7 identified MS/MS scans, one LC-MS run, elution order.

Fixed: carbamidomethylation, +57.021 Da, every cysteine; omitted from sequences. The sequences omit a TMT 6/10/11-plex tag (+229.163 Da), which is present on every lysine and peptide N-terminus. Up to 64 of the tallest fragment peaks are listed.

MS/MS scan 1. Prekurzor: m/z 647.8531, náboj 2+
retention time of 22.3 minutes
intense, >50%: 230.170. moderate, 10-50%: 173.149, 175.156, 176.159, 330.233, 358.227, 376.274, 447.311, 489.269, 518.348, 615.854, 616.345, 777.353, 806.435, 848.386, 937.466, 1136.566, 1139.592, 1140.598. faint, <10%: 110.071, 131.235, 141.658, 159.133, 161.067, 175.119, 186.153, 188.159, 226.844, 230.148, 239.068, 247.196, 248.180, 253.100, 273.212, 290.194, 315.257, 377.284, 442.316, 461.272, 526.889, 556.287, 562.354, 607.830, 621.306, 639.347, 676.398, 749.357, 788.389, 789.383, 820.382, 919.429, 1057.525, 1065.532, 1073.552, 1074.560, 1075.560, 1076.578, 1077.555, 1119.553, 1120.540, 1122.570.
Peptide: QMCQAAK, 99%
Observed mass: 1293.692 Da
Fragment assignments: {"whole tag": 230.170, "y1": 376.274, "b1": 358.227, "a1": 330.233, "y2": 447.311, "y3": 518.348, "b4": 777.353, "y5": 806.435, "b2": 489.269, "b5": 848.386, "b6": 919.429, "a3": 621.306, "a4": 749.357, "a2": 461.272}

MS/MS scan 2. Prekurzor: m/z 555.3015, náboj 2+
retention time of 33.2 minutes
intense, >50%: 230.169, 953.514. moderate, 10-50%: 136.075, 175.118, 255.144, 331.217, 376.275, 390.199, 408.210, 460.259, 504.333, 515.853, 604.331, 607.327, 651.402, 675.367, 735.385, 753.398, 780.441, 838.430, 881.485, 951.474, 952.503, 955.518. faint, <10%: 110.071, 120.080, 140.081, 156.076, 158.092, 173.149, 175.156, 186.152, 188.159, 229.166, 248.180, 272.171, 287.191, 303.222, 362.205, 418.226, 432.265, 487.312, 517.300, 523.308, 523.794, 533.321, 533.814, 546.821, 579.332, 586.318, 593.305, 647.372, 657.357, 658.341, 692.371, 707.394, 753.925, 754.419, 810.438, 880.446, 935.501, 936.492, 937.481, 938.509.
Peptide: GMVSAYPR, 99%
Observed mass: 1108.588 Da
Fragment assignments: {"whole tag": 230.169, "b5": 675.367, "y2-NH3": 255.144, "b4": 604.331, "y1": 175.118, "imm Y": 136.075, "b6": 838.430, "y2": 272.171, "b1": 287.191, "a5": 647.372, "b2": 418.226, "b3": 517.300, "y1-NH3": 158.092, "b4-H2O": 586.318, "a6": 810.438, "y5": 593.305, "b5-H2O": 657.357, "y6": 692.371}

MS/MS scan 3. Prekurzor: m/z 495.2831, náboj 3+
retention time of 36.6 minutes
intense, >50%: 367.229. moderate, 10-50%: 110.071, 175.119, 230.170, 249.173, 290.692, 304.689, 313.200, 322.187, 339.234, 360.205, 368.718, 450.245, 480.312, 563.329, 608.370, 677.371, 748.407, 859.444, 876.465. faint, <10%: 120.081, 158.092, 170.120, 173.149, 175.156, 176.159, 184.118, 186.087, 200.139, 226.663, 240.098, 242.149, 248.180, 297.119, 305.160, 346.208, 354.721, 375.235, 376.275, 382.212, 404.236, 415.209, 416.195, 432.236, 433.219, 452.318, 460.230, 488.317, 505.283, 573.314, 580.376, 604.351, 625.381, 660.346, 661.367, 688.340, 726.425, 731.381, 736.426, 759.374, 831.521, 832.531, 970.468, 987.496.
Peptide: SSTVGPTHLLSR, 90%
Species: Mus musculus; Observed mass: 1482.827 Da
Fragment assignments: {"whole tag": 230.170, "y1": 175.119, "imm H": 110.071, "b5": 661.367, "b3": 505.283, "y4": 488.317, "y1-NH3": 158.092, "y5": 625.381, "b2": 404.236, "y3": 375.235, "b4": 604.351, "y6": 726.425, "y8-NH3++": 432.236}

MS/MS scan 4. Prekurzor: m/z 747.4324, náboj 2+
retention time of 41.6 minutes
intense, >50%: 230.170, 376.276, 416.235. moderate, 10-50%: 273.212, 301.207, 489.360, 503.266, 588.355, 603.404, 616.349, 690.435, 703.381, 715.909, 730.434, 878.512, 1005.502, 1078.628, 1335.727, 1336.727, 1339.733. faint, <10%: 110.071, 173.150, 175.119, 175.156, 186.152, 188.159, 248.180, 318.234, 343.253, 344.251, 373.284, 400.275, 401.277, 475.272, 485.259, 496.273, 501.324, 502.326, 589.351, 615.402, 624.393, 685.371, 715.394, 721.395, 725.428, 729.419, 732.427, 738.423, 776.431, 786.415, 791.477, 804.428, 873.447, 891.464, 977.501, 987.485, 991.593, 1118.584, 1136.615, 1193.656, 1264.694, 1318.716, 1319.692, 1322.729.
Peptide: ADSISTSNIK, 99%
Species: Mus musculus; Observed mass: 1492.850 Da
Fragment assignments: {"whole tag": 230.170, "b2": 416.235, "y1": 376.276, "b3": 503.266, "y6": 878.512, "b8": 1005.502, "b4": 616.349, "y8": 1078.628, "b5": 703.381, "b1": 301.207, "a4": 588.355, "a1": 273.212, "y2": 489.360, "y4": 690.435, "y3": 603.404, "b9": 1118.584, "parent-H2O++": 738.423, "y5": 791.477, "a3": 475.272, "b6": 804.428, "y9": 1193.656, "b7": 891.464, "b6-H2O": 786.415, "b8-H2O": 987.485, "b5-H2O": 685.371, "b7-H2O": 873.447, "a6": 776.431, "y7": 991.593, "b3-H2O": 485.259}

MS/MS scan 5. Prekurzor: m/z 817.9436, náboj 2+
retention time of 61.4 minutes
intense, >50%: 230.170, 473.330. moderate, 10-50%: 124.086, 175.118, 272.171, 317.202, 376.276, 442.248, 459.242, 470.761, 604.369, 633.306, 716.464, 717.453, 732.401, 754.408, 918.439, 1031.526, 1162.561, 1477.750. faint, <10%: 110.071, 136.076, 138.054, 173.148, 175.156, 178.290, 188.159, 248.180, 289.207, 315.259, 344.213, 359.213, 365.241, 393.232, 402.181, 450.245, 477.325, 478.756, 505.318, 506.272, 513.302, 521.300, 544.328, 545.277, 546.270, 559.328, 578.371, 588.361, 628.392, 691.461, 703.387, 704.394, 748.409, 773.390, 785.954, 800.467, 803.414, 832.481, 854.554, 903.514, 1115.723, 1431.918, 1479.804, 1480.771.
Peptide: NDSSVADLMPK, 99%
Species: Mus musculus; Observed mass: 1633.873 Da
Fragment assignments: {"whole tag": 230.170, "y2": 473.330, "b7": 918.439, "y1": 376.276, "b2": 459.242, "b8": 1031.526, "b4": 633.306, "y3": 604.369, "y4": 717.453, "b9": 1162.561, "b1": 344.213, "b3": 546.270, "b6": 803.414, "y6": 903.514, "y5": 832.481}

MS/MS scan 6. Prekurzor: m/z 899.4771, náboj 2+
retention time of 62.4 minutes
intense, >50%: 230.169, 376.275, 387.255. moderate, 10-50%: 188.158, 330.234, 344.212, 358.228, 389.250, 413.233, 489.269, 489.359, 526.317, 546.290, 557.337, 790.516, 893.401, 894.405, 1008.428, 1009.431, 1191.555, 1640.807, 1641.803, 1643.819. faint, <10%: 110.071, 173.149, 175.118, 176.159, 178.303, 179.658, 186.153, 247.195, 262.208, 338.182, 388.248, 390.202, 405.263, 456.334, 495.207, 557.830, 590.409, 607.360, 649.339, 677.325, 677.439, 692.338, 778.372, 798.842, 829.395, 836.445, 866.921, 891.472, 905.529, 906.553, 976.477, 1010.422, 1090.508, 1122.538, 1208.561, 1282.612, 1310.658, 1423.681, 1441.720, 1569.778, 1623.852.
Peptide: QMGMTDDLSTIK, 99%
Species: Mus musculus; Observed mass: 1796.940 Da
Fragment assignments: {"whole tag": 230.169, "y1": 376.275, "b1": 358.228, "a1": 330.234, "b7": 1008.428, "b2": 489.269, "y2": 489.359, "b3": 546.290, "b6 iso1": 894.405, "y5": 790.516, "b6": 893.401, "y3": 590.409, "y4": 677.439, "b4": 677.325, "y11-NH3": 1423.681, "b5": 778.372, "b9": 1208.561, "a4": 649.339}

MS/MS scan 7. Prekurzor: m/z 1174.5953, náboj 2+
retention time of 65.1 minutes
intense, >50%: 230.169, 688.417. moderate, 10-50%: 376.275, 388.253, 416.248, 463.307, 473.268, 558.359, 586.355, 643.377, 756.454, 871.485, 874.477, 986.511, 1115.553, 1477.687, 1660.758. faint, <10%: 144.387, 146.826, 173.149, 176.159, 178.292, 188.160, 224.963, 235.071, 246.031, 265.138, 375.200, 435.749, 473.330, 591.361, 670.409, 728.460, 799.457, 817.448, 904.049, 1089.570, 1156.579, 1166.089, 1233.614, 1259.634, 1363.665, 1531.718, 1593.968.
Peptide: WGLGLDDEGSSQGEPQSK, 99%
Observed mass: 2347.176 Da
Fragment assignments: {"y4": 688.417, "whole tag": 230.169, "b7": 986.511, "y2": 463.307, "b1": 416.248, "b6": 871.485, "b2": 473.268, "y1": 376.275, "b4": 643.377, "y6": 874.477, "b3": 586.355, "b14": 1660.758, "a1": 388.253, "b8": 1115.553, "a3": 558.359, "y12": 1477.687, "b5": 756.454, "y10": 1233.614, "y8": 1089.570, "b13": 1531.718, "y3": 591.361, "y5-H2O": 799.457, "parent-NH3++": 1166.089, "y5": 817.448, "a5": 728.460, "y4-H2O": 670.409}

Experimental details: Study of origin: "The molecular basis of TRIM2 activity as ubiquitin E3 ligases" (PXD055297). Species listed for the study: Homo sapiens and Mus musculus. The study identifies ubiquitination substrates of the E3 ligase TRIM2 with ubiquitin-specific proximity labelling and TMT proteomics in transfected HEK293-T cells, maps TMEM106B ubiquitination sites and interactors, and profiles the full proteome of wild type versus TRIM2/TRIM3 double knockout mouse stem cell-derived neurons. Digestion protease: trypsin. Fragmentation | HCD.